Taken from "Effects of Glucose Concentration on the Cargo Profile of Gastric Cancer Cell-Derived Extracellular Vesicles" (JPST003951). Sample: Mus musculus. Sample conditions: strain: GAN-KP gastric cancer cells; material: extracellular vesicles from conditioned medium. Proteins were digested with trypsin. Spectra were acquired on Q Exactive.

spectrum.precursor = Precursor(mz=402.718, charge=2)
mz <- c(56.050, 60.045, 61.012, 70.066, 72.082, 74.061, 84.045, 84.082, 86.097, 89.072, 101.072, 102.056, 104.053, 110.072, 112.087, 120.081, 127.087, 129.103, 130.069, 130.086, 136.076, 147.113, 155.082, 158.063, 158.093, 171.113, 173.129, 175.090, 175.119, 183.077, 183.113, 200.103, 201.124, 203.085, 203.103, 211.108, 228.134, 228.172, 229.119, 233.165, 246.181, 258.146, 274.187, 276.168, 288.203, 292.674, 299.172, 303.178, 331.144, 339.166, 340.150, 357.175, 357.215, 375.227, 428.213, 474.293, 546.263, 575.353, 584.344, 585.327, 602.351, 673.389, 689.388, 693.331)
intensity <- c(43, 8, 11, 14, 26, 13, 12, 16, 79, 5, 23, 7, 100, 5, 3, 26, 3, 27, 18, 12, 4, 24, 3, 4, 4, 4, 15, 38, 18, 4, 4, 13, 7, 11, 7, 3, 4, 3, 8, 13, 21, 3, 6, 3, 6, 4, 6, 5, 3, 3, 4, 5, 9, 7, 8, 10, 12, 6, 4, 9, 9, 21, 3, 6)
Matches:
  MAQVEVK (99%)
Mods: none
Molecular formula: C34H61N9O11S
Calculated mass: 803.4211 Da
Bond coverage: 6 of 6
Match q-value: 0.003
Protein match: Laminin subunit beta-1 (Lamb1, P02469)
Residues: 1264-1270
Protein's organism: Mus musculus
Order not shown by the fragments: none
Ion assignments: 72.08 = V immonium | 84.05 = E-H2O immonium | 84.08 = K-NH3 immonium | 101.07 = Q immonium | 102.06 = E immonium | 104.05 = M immonium | 129.10 = y1-H2O | 130.09 = y1-NH3 | 147.11 = y1 | 175.09 = a2 | 203.09 = b2 | 228.17 = y2-H2O | 246.18 = y2 | 292.67 = y5-H2O(2+) | 299.17 = int(AQV) | 331.14 = b3 | 339.17 = int(QVE-H2O) | 357.18 = int(QVE) | 357.22 = y3-H2O | 375.23 = y3 | 428.21 = int(AQVE) | 474.29 = y4 | 584.34 = y5-H2O | 585.33 = y5-NH3 | 602.35 = y5 | 673.39 = y6